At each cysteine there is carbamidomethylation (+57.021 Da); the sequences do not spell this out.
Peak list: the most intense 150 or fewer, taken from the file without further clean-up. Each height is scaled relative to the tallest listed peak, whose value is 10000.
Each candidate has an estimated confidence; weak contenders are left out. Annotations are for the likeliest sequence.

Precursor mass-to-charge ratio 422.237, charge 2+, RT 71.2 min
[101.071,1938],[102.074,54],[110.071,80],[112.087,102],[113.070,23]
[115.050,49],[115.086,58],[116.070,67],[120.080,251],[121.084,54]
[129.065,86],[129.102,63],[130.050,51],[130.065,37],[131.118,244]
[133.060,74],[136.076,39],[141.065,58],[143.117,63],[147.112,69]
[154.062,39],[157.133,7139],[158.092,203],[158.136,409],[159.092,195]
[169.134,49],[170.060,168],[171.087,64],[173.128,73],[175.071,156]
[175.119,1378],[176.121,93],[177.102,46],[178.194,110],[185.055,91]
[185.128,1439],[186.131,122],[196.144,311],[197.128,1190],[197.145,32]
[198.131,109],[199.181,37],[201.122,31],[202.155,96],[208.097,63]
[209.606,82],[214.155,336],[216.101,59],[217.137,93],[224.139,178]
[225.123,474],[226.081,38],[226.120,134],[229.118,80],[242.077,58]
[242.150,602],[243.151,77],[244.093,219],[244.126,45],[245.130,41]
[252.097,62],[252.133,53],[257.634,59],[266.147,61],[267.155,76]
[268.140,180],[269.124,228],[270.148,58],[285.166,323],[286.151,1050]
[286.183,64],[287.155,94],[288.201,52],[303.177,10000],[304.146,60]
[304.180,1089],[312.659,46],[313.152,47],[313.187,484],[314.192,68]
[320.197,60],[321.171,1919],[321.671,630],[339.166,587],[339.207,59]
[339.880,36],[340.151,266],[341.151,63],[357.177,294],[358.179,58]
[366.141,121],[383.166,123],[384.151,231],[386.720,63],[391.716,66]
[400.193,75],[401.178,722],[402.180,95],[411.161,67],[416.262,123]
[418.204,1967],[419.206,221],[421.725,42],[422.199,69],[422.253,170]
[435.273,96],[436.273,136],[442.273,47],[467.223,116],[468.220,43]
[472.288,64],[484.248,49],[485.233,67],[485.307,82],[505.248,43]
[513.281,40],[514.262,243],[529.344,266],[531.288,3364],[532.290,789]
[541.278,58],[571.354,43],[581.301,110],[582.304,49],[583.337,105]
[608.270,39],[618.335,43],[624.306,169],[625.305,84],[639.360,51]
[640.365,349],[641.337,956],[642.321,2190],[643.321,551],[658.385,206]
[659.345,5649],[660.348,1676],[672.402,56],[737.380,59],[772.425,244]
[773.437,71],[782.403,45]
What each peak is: y1 = 175.119 | y2 = 303.177 | y3 = 418.204 | y4 = 531.288 | y4++ = 266.147 | y5 = 659.345 | y6 = 772.425 | y6++ = 386.720 | b2 = 185.128 | b3 = 313.187 | y1-NH3 = 158.092 | y2-H2O = 285.166 | y2-NH3 = 286.151 | y3-H2O = 400.193 | y3-NH3 = 401.178 | y4-H2O = 513.281 | y4-NH3 = 514.262 | y4-NH3++ = 257.634 | y5-H2O = 641.337 | y5-NH3 = 642.321 | y5-H2O++ = 321.171 | a2 = 157.133 | internal-LD-CO = 201.122 | internal-LQ-CO = 214.155 | internal-LD = 229.118 | internal-LQ = 242.150 | internal-DQ = 244.093 | internal-QLD = 357.177 | internal-QLDQ = 485.233 | immonium Q = 101.071 | immonium R-NH3 = 112.087 | immonium Q isotope = 102.074 | a2 isotope = 158.136 | y1 isotope = 176.121 | b2 isotope = 186.131 | internal-LQ isotope = 243.151 | y2-NH3 isotope = 287.155 | y2 isotope = 304.180 | b3 isotope = 314.192 | y5-H2O++ isotope = 321.671 | internal-QLD isotope = 358.179 | y3-NH3 isotope = 402.180 | y3 isotope = 419.206 | y4 isotope = 532.290 | y5-NH3 isotope = 643.321 | y5 isotope = 660.348
Candidate: ALQLDQR
Confidence in the match: 99%
Not ruled out: none found
Modifications: none; Share of listed intensity explained: 82%; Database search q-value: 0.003; Species: Homo sapiens; Measured neutral mass: 842.459 Da; Order taken from the database: none

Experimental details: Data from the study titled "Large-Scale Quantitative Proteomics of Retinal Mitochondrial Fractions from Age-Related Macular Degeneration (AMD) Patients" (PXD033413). The sample was sourced from Homo sapiens. Experimental condition: material: retinal pigment epithelium, organelle-enriched fraction; clinical group: early AMD (Minnesota Grading System stage 2). The proteins had been digested by trypsin. These spectra were measured on Orbitrap Fusion Lumos.